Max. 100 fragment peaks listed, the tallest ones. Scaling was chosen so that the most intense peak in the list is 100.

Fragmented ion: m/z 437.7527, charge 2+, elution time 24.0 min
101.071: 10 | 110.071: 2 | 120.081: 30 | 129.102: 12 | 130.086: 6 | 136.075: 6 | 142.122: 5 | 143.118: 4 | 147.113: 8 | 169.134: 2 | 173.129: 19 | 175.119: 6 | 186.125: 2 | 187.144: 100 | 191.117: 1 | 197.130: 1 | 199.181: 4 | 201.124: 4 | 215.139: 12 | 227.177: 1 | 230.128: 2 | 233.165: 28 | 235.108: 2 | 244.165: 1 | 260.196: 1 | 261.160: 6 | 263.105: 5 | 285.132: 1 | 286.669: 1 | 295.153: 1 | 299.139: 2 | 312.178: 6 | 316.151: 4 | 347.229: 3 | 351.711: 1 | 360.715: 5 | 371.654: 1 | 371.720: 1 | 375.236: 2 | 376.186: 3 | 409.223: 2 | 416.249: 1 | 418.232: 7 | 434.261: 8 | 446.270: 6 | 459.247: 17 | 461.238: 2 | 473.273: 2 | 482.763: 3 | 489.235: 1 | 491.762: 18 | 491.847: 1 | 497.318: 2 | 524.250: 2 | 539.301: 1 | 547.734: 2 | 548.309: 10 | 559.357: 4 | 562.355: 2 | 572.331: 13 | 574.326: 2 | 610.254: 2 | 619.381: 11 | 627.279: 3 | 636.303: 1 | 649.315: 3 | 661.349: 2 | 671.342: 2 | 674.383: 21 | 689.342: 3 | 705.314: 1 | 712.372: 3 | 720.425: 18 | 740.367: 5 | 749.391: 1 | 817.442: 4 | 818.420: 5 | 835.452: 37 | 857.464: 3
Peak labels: y1 175.119, y3 375.236, y4 446.270, y5 559.357, y6 674.383, b2 201.124, b3 316.151, a2 173.129
Rank 1: SIDIAISR [0.90]
Modified residues: none; Formula: C37H67N11O13; Theoretical neutral mass: 873.4920 Da; Share of listed intensity explained: 12%; Organism: Cellulophaga lytica
Another precursor seems to contribute: TILFDTGKSSIK (3+), giving y1 147.113, b2 215.139, y2 260.196, y3 347.229, y4 434.261, y5 562.355, y6 619.381, y7 720.425, y8 835.452

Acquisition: Organisms in this study: Cellulophaga lytica and Pseudosulfitobacter pseudonitzschiae. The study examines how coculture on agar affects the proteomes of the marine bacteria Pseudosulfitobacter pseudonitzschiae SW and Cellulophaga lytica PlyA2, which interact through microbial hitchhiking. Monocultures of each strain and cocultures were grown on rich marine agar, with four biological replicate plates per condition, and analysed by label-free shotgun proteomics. Sample conditions: material: cells from agar colonies; medium: RMAR agar (1.2% agar). The proteins were cleaved with trypsin. Mass spectrometer Orbitrap Exploris 480, fragmentation HCD.